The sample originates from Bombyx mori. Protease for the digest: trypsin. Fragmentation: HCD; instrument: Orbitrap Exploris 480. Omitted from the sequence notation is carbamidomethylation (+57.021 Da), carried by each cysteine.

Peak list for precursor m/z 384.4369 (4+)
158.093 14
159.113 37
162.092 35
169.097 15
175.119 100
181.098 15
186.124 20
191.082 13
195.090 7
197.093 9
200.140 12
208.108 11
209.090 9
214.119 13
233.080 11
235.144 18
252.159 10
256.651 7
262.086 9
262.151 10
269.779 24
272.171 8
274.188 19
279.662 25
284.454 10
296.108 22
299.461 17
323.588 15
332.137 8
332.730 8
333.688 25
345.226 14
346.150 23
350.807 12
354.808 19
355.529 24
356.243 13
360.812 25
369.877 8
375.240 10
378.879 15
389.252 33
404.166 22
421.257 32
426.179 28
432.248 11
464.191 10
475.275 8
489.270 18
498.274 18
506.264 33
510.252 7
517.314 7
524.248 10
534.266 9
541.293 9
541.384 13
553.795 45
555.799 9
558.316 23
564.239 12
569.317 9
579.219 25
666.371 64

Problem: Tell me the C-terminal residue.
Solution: Arginine [R].

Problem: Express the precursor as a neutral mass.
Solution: M = (m/z − 1.00728) × 4 = 1533.718 Da.

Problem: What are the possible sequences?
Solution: TCYVCGKPGHISR [almost certain]

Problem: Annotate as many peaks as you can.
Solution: {"y1-17": 158.093, "y1": 175.119, "y4(2+)": 256.651, "b2": 262.086, "y2": 262.151, "y6(2+)": 333.688, "y3": 375.240, "b7-18(2+)": 426.179, "y9(2+)": 506.264, "y10(2+)": 555.799, "y5": 569.317, "y6": 666.371}

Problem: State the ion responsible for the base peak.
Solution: m/z 175.119 corresponds to y1, i.e. the last residue (R), charge 1+.

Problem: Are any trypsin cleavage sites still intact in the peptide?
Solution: Missed sites: 0.

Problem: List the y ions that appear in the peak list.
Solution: y1, y2, y3, y4, y5, y6, y9 and y10.

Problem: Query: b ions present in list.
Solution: b2.